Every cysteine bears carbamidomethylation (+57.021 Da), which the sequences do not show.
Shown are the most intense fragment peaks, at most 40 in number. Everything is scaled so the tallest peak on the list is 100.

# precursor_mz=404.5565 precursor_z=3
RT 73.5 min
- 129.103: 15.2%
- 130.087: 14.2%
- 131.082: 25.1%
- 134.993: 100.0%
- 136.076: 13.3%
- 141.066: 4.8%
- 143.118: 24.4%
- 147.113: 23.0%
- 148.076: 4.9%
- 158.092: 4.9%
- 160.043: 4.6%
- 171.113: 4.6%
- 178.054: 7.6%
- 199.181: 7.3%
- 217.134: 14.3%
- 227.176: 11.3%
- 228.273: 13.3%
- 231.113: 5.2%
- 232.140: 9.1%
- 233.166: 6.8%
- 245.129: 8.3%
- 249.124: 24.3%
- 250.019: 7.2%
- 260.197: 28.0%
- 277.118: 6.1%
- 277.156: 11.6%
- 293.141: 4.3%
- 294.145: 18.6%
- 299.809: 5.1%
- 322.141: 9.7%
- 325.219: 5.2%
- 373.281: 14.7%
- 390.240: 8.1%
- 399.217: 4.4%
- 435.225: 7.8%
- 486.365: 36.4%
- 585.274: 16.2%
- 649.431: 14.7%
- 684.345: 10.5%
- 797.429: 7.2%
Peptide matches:
1. GIPFLVTHDGR (99%)
Modifications: none
Formula: C55H86N16O15
Explained intensity: 15%
Backbone bonds with an ion: 5 of 10
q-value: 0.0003
Peaks accounted for:
- 129.103: 15.2% unknown
- 130.087: 14.2% unknown
- 131.082: 25.1% unknown
- 134.993: 100.0% unknown
- 136.076: 13.3% unknown
- 141.066: 4.8% unknown
- 143.118: 24.4% a2
- 147.113: 23.0% unknown
- 148.076: 4.9% unknown
- 158.092: 4.9% y1-17
- 160.043: 4.6% unknown
- 171.113: 4.6% b2
- 178.054: 7.6% unknown
- 199.181: 7.3% unknown
- 217.134: 14.3% unknown
- 227.176: 11.3% unknown
- 228.273: 13.3% unknown
- 231.113: 5.2% unknown
- 232.140: 9.1% y2
- 233.166: 6.8% unknown
- 245.129: 8.3% unknown
- 249.124: 24.3% unknown
- 250.019: 7.2% unknown
- 260.197: 28.0% unknown
- 277.118: 6.1% unknown
- 277.156: 11.6% unknown
- 293.141: 4.3% y5^2+
- 294.145: 18.6% unknown
- 299.809: 5.1% unknown
- 322.141: 9.7% unknown
- 325.219: 5.2% unknown
- 373.281: 14.7% unknown
- 390.240: 8.1% unknown
- 399.217: 4.4% y7^2+
- 435.225: 7.8% unknown
- 486.365: 36.4% unknown
- 585.274: 16.2% y5
- 649.431: 14.7% unknown
- 684.345: 10.5% y6
- 797.429: 7.2% y7

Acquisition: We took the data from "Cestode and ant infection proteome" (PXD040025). Sample organism: Temnothorax nylanderi. The enzyme used for digestion was trypsin. Instrument: Q Exactive HF, HCD.